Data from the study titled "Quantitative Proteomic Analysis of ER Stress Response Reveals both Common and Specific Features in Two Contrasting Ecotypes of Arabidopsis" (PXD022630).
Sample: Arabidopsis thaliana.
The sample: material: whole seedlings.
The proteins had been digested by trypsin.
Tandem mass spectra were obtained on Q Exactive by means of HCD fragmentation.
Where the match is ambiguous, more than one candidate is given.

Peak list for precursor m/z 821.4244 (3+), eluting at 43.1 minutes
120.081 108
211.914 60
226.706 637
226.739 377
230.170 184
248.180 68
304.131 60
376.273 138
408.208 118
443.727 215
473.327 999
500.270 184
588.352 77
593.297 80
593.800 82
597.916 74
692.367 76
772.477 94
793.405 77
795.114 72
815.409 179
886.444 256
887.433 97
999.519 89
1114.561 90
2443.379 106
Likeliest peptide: [+229.1629]-VENQDAIDAAMVGM[+15.9949]LADPK[+229.1629]
Conf.: 0.55
Competing matches: [+229.1629]-VENQDAIDAAM[+15.9949]VGMLADPK[+229.1629] [0.30]
Interpreted peaks (best match):
mz,ion
230.170,cleaved tag
304.131,internal VGM[+15.9949]
376.273,y1
473.327,y2
588.352,y3
772.477,y5
815.409,b5
886.444,b6
887.433,b6 iso1
999.519,b7
1114.561,b8